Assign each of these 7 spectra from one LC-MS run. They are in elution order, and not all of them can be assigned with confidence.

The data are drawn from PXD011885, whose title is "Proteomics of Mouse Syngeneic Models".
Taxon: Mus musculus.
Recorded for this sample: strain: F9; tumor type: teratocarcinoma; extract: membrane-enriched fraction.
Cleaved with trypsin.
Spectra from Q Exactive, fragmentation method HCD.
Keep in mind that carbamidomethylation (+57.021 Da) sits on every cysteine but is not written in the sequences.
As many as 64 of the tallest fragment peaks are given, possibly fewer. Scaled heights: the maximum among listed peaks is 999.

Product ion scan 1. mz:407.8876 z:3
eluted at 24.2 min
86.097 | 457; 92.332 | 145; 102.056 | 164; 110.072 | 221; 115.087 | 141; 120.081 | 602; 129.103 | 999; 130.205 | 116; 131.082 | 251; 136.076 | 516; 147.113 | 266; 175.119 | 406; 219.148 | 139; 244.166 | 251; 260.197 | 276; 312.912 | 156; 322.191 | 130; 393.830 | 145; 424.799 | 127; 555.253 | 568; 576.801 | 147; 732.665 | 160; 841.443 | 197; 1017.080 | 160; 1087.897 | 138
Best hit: unassigned

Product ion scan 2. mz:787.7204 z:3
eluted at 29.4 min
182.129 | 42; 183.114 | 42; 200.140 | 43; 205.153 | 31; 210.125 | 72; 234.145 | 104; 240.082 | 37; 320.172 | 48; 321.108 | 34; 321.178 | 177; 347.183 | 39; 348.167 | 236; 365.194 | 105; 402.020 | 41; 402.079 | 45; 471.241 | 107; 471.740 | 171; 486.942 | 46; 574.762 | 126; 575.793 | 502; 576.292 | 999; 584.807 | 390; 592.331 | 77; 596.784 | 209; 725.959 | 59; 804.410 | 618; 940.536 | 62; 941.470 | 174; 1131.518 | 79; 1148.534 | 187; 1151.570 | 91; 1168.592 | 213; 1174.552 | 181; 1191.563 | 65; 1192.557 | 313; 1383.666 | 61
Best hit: no confident match

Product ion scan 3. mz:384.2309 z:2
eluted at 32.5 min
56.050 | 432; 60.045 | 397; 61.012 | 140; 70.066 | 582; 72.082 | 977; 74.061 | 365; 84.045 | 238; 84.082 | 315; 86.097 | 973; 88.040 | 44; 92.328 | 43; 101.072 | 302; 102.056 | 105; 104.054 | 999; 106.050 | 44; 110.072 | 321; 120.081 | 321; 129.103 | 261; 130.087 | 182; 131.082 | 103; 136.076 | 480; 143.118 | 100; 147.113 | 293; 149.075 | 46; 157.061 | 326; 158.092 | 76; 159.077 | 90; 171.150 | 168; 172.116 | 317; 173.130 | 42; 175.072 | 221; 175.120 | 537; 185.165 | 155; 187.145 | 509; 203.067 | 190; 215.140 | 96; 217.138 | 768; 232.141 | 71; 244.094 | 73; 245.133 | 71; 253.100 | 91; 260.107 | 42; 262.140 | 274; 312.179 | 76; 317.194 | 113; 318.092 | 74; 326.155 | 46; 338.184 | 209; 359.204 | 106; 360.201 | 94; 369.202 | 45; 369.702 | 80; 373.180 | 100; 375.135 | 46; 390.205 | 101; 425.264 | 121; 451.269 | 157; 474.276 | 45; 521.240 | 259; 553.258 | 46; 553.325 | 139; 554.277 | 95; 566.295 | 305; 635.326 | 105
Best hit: unassigned

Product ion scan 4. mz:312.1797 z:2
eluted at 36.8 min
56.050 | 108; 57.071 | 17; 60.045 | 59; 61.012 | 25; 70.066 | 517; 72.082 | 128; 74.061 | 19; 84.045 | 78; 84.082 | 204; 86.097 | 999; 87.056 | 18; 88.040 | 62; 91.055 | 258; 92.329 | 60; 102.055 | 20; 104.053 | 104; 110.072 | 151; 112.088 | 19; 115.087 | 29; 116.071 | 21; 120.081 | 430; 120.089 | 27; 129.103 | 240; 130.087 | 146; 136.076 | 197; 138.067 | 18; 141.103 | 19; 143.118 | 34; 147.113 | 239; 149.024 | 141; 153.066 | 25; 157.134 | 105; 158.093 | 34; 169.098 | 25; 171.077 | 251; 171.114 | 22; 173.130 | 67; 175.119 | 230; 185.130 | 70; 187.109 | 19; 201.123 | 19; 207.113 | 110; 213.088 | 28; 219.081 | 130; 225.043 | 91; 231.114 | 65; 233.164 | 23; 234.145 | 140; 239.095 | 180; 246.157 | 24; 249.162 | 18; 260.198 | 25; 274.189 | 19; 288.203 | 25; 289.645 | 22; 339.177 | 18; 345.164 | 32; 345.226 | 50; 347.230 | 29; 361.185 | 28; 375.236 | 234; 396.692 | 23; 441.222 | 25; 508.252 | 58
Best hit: no peptide assigned

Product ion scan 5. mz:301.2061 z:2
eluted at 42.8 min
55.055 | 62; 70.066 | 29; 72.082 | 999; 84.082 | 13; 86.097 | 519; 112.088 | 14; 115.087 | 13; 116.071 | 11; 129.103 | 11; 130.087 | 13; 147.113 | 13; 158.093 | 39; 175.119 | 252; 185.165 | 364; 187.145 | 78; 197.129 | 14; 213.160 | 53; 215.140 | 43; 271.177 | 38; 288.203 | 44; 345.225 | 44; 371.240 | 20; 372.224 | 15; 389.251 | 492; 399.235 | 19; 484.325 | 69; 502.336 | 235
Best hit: not identified

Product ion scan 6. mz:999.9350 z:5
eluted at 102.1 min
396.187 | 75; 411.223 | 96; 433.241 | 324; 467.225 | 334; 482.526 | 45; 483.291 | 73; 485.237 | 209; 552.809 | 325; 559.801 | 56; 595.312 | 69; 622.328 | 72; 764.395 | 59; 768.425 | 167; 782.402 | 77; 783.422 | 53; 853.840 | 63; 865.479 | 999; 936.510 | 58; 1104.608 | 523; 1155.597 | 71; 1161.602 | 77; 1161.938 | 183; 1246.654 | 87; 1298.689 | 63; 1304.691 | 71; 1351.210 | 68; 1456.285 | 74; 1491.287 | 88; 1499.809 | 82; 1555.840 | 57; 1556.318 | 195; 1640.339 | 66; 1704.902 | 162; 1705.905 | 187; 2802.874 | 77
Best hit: no reliable match

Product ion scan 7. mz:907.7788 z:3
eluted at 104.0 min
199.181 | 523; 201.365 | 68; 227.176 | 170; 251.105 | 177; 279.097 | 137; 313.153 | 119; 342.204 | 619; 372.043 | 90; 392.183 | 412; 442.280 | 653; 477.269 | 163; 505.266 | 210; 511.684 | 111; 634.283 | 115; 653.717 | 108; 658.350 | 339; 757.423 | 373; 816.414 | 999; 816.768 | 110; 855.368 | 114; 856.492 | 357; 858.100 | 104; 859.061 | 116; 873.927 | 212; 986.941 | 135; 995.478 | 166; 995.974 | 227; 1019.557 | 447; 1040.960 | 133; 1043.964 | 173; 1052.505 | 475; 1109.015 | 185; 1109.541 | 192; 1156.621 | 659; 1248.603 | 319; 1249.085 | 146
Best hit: unidentified